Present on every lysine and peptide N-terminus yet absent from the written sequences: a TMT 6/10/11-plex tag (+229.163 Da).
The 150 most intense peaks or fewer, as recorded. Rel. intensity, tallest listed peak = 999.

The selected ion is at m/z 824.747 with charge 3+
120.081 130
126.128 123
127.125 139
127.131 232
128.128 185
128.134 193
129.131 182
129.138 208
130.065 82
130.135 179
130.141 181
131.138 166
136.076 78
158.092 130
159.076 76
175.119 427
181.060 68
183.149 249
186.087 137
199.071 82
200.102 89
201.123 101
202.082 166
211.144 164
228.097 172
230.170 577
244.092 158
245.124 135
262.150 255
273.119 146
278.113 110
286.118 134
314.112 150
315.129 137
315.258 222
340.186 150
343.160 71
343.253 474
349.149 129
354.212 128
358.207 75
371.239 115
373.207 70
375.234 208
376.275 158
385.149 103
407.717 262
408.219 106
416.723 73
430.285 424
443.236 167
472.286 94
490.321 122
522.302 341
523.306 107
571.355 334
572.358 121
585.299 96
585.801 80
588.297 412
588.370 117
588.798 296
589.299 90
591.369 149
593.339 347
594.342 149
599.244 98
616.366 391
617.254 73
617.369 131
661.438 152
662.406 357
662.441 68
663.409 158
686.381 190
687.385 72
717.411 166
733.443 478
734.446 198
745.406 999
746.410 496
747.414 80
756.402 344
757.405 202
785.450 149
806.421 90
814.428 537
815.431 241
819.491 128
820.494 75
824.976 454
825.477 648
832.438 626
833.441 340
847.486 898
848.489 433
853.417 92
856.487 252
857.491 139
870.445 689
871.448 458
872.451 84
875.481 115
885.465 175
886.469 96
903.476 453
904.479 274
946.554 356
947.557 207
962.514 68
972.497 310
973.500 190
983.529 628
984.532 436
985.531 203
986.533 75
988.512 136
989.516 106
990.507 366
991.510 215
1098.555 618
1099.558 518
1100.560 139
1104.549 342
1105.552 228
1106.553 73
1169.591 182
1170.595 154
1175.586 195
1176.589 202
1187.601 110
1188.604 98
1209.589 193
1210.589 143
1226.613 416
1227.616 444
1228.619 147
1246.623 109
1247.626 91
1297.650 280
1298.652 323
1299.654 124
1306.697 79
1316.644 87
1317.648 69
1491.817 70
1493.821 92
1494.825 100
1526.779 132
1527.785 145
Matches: {"LSWESASNAAQDINYAFLSR": "near certain"}
Modifications: only the fixed ones; Molecular formula: C107[13C]4H167N28[15N]O35; Cleavages seen: 19 of 19; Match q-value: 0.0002; Precursor neutral mass: 2471.219 Da
Peak labels: 175.12: y1, 262.15: y2, 375.23: y3, 522.30: y4, 593.34: y5, 756.40: y6, 870.45: y7, 983.53: y8, 1098.56: y9, 1226.61: y10, 1297.65: y11, 343.25: b1, 430.29: b2, 616.37: b3, 745.41: b4, 832.44: b5, 903.48: b6, 990.51: b7, 1104.55: b8, 1175.59: b9, 1246.62: b10, 158.09: y1-NH3, 245.12: y2-NH3, 358.21: y3-NH3, 853.42: y7-NH3, 1209.59: y10-NH3, 814.43: b5-H2O, 885.47: b6-H2O, 972.50: b7-H2O, 315.26: a1, 588.37: a3, 717.41: a4, 875.48: a6, 962.51: a7, 159.08: int SA, 186.09: int NA, 200.10: int AQ, 201.12: int LS, 202.08: int SN, 244.09: int QD, 273.12: int ASN, 278.11: int NY, 315.13: int AQD, 343.16: int DIN, 349.15: int NYA, 120.08: Imm-F, 136.08: Imm-Y, 230.17: tag ion, 126.13: tag reporter, 127.13: tag reporter, 127.13: tag reporter, 128.13: tag reporter, 128.13: tag reporter, 129.13: tag reporter, 129.14: tag reporter, 130.14: tag reporter, 130.14: tag reporter, 131.14: tag reporter, 523.31: y4+i, 594.34: y5+i, 617.37: b3+i, 746.41: b4+i, 747.41: b4+2i, 757.41: y6+i, 815.43: b5-H2O+i, 833.44: b5+i, 871.45: y7+i, 872.45: y7+2i, 886.47: b6-H2O+i, 904.48: b6+i, 973.50: b7-H2O+i, 984.53: y8+i, 985.53: y8+2i, 986.53: y8+3i, 991.51: b7+i, 1099.56: y9+i, 1100.56: y9+2i, 1105.55: b8+i, 1106.55: b8+2i, 1176.59: b9+i, 1210.59: y10-NH3+i, 1227.62: y10+i, 1228.62: y10+2i, 1247.63: b10+i, 1298.65: y11+i, 1299.65: y11+2i

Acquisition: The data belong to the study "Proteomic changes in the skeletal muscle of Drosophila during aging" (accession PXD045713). The material is from Drosophila melanogaster. Peptides were produced with trypsin as the protease. MS2 spectra: HCD, acquired on Orbitrap Fusion.